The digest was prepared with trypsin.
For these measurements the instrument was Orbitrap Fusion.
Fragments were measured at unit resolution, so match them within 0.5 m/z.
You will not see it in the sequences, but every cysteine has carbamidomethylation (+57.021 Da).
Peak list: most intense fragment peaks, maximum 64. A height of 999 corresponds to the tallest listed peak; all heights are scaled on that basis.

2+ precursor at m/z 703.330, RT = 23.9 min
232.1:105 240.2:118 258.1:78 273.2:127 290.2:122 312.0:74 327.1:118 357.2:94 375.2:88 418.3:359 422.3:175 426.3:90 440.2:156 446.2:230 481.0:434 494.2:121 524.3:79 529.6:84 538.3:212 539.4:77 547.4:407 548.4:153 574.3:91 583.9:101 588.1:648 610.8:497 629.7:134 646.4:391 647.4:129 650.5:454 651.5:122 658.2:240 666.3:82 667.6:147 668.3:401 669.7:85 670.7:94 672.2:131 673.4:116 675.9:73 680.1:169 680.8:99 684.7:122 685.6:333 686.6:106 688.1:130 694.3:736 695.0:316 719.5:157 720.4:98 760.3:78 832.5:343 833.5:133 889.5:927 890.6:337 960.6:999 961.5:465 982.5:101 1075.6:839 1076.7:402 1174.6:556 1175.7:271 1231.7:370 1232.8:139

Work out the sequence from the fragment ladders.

The 2+ precursor at m/z 703.330 corresponds to a neutral mass of 1404.645 Da.

y ions read from the C-terminal end; the starting point is water plus a proton (19.018):
y2 290.2: +271.2 = tentatively D + R, order unknown
y3 418.3: +128.1 = K/Q
y4 547.4: +129.1 = E
y5 646.4: +99.0 = V
y6 832.5: +186.1 = W
y7 889.5: +57.0 = G
y8 960.6: +71.1 = A
y9 1075.6: +115.0 = D
y10 1174.6: +99.0 = V
From the end of the y ladder to the whole peptide (MH+): 231.1 = tentatively A + C(+57.02), order unknown

b series read N-terminus first; origin at a proton (1.007):
b2 232.1: +231.1 = tentatively A + C(+57.02), order unknown
b4 446.2: +214.1 = tentatively D + V, or L/I + T, order unknown
b? 574.3: +128.1 = tentatively K/Q, or A + G, order unknown
b? 760.3: +186.0 = W
b? 1231.7: +471.4 = residues left unassigned
(MH+ - H2O) less the final b ion: 155.9 = R

The complement of y 290.2 lies 115.2 from b 1231.7: D

Reading, N- to C-terminus: [gap 231.1]VDAGWVE(K/Q)DR (unresolved stretches are given as masses).

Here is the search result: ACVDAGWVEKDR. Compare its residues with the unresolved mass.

231.1 = AC[+57.0215] (calculated 231.068)
Peptide mass: 1404.646 Da (calculated).

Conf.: 99%
Annotation:
290.2 → y2
418.3 → y3
547.4 → y4
646.4 → y5
832.5 → y6
889.5 → y7
960.6 → y8
481.0 → y8++
1075.6 → y9
538.3 → y9++
1174.6 → y10
588.1 → y10++
232.1 → b2
446.2 → b4
574.3 → b6
760.3 → b7
1231.7 → b11
273.2 → y2-NH3
694.3 → precursor-H2O++
548.4 → y4 iso1
647.4 → y5 iso1
833.5 → y6 iso1
890.6 → y7 iso1
961.5 → y8 iso1
1076.7 → y9 iso1
1175.7 → y10 iso1
1232.8 → b11 iso1